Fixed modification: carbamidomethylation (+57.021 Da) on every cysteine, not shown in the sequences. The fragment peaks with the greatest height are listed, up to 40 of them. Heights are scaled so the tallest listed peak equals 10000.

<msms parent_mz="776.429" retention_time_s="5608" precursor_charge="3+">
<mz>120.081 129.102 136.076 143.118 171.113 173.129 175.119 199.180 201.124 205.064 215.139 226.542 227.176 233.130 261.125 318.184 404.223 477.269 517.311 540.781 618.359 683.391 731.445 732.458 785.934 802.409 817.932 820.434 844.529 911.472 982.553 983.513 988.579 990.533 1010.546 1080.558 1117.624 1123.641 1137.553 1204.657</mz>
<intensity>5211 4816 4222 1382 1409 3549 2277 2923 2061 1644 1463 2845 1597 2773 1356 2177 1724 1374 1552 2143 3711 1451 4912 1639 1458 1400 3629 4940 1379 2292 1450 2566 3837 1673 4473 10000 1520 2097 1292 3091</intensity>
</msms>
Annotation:
  731.45 y(7)
  1010.55 b(9)
  988.58 y(10)
  618.36 y(6)
  1204.66 y(12)
  911.47 b(8)
  175.12 y(1)
  1123.64 b(10)
  404.22 y(4)
  517.31 y(5)
  1117.62 y(11)
  683.39 b(6)
  982.55 a(9)
  171.11 b(2)
  143.12 a(2)
  844.53 y(8)
Ranked matches:
- GLELRNPMVISEGSLLTLASAR [0.99]
Modifications: none; Molecular formula: C100H175N29O32S; Monoisotopic mass: 2326.2679 Da; Share of listed intensity explained: 36%; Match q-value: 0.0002; Precursor neutral mass: 2326.265 Da; Residues whose order the peaks leave open: G1-L2, E3-N6, P7-M8, G13-S14, A19-A21

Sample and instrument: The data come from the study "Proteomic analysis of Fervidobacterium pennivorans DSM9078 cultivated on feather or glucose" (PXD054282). The sample was sourced from Fervidobacterium pennivorans DSM 9078. Experimental condition: strain: DSM 9078; genome: CP003260. Proteolysis was carried out with trypsin. Source instrument: Orbitrap Exploris 480.